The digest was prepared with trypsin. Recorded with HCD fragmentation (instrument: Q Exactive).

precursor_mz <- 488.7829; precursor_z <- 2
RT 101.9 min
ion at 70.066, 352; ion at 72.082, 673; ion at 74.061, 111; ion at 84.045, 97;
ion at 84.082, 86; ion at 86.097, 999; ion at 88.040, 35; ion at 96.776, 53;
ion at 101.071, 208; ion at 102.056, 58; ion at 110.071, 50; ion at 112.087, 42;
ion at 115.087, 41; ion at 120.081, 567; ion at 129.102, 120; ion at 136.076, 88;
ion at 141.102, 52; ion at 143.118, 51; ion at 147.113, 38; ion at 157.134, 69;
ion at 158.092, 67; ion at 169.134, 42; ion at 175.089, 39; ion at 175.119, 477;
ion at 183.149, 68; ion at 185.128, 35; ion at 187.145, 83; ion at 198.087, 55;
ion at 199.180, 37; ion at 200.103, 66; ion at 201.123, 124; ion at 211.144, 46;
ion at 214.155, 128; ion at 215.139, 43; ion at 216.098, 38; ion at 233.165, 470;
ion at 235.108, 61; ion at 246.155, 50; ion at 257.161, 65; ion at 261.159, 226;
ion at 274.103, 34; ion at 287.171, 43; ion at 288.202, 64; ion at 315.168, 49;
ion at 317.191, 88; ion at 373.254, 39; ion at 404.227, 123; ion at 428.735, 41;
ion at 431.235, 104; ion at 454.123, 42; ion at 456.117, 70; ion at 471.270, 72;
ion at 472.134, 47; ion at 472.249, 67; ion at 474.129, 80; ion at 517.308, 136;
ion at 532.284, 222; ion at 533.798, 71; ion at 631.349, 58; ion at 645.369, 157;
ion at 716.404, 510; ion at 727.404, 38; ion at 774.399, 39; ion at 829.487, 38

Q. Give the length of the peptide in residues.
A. It contains 8 residues.

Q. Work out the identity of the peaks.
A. y1 (175.119); y3 (404.227); y4 (517.308); y5 (645.369); y6 (716.404); y7 (829.487); b2 (261.159); y1-NH3 (158.092); a2 (233.165); LA-CO internal (157.134); LA internal (185.128); LT-CO internal (187.145); AQ internal (200.103); LT internal (215.139); immonium T (74.061); immonium Q-NH3 (84.045); immonium L/I (86.097); immonium Q (101.071); immonium R-NH3 (112.087); immonium F (120.081)

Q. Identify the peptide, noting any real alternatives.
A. {"FLAQLTQR": "99%"}

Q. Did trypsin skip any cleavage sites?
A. No missed sites.

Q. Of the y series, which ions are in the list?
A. y1, y3, y4, y5, y6 and y7.

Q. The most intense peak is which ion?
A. The identity of the m/z 86.097 peak is immonium L/I: the immonium ion of leucine or isoleucine.

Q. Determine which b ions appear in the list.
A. b2.